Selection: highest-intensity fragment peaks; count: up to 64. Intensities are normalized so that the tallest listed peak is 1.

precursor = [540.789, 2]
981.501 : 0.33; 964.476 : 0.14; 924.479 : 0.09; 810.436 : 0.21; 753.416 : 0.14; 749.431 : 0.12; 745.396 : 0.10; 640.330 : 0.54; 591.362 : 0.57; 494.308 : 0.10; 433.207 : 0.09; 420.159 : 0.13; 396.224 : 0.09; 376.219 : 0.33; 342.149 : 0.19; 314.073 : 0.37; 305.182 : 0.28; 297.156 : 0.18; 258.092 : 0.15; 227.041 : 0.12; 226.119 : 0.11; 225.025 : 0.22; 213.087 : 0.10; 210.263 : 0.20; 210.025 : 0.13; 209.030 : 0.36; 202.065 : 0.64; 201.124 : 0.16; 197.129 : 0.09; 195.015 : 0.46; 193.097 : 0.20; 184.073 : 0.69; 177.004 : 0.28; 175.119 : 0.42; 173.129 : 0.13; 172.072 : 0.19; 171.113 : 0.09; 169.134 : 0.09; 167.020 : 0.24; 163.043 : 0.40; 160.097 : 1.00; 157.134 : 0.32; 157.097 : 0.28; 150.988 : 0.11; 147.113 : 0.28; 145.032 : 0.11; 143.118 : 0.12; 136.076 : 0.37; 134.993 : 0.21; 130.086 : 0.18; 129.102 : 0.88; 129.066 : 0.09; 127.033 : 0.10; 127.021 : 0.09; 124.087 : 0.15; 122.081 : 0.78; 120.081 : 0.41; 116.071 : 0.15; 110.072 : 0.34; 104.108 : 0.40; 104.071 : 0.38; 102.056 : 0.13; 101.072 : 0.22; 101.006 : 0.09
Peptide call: VGNGLTYAGTK (99%)
PTMs: none
Formula: C47H77N13O16
Calculated mass: 1079.5611 Da
Observed mass: 1079.563 Da
Residues whose order the peaks leave open: T6-Y7, G9-T10
Explained peaks:
981.501 : 0.33 "y10"; 964.476 : 0.14 "y10-NH3"; 924.479 : 0.09 "y9"; 810.436 : 0.21 "y8"; 753.416 : 0.14 "y7"; 749.431 : 0.12 "n/a"; 745.396 : 0.10 "n/a"; 640.330 : 0.54 "y6"; 591.362 : 0.57 "n/a"; 494.308 : 0.10 "n/a"; 433.207 : 0.09 "n/a"; 420.159 : 0.13 "n/a"; 396.224 : 0.09 "n/a"; 376.219 : 0.33 "y4"; 342.149 : 0.19 "n/a"; 314.073 : 0.37 "n/a"; 305.182 : 0.28 "y3"; 297.156 : 0.18 "n/a"; 258.092 : 0.15 "n/a"; 227.041 : 0.12 "n/a"; 226.119 : 0.11 "n/a"; 225.025 : 0.22 "n/a"; 213.087 : 0.10 "n/a"; 210.263 : 0.20 "n/a"; 210.025 : 0.13 "n/a"; 209.030 : 0.36 "n/a"; 202.065 : 0.64 "n/a"; 201.124 : 0.16 "n/a"; 197.129 : 0.09 "n/a"; 195.015 : 0.46 "n/a"; 193.097 : 0.20 "n/a"; 184.073 : 0.69 "n/a"; 177.004 : 0.28 "n/a"; 175.119 : 0.42 "n/a"; 173.129 : 0.13 "n/a"; 172.072 : 0.19 "n/a"; 171.113 : 0.09 "n/a"; 169.134 : 0.09 "n/a"; 167.020 : 0.24 "n/a"; 163.043 : 0.40 "n/a"; 160.097 : 1.00 "n/a"; 157.134 : 0.32 "n/a"; 157.097 : 0.28 "b2"; 150.988 : 0.11 "n/a"; 147.113 : 0.28 "y1"; 145.032 : 0.11 "n/a"; 143.118 : 0.12 "n/a"; 136.076 : 0.37 "immonium Y"; 134.993 : 0.21 "n/a"; 130.086 : 0.18 "y1-NH3"; 129.102 : 0.88 "a2"; 129.066 : 0.09 "n/a"; 127.033 : 0.10 "n/a"; 127.021 : 0.09 "n/a"; 124.087 : 0.15 "n/a"; 122.081 : 0.78 "n/a"; 120.081 : 0.41 "n/a"; 116.071 : 0.15 "n/a"; 110.072 : 0.34 "n/a"; 104.108 : 0.40 "n/a"; 104.071 : 0.38 "n/a"; 102.056 : 0.13 "n/a"; 101.072 : 0.22 "n/a"; 101.006 : 0.09 "n/a"

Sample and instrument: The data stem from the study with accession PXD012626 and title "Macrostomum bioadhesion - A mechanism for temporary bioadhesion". Taxon: Macrostomum lignano. Recorded for this sample: strain: DV1. Digestion protease: trypsin. Note that the data were acquired on Q Exactive with HCD fragmentation.